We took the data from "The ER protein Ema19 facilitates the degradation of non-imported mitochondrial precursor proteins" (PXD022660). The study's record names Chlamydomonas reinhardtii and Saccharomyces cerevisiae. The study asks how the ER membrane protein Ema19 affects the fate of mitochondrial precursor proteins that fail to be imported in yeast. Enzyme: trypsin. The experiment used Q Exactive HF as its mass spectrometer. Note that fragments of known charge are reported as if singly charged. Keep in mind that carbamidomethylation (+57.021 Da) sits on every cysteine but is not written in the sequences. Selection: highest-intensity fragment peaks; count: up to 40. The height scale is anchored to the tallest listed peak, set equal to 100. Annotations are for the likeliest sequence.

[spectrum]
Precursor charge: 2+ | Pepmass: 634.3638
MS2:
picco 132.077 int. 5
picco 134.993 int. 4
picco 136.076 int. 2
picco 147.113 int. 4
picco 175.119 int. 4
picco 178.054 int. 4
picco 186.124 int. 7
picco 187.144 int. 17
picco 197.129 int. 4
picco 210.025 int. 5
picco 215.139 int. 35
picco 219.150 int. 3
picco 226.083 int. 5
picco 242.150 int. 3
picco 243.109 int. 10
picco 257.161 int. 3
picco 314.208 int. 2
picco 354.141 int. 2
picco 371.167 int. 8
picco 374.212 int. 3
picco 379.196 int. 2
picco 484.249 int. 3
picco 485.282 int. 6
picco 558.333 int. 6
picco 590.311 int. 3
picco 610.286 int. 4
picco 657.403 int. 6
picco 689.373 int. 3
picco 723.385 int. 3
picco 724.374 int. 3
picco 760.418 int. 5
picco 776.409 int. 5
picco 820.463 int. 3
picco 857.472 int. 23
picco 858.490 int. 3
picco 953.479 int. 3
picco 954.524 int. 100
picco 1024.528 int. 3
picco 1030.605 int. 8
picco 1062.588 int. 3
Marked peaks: 954.524 y9 | 215.139 b2 | 857.472 y8 | 187.144 a2 | 760.418 y7 | 147.113 y1 | 197.129 b2-18 | 590.311 y5 | 314.208 b3
ID: TLVPPGIISNEK (confident)
Calculated mass: 1266.7184 Da
Share of listed intensity explained: 60%
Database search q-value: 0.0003
Organism: Saccharomyces cerevisiae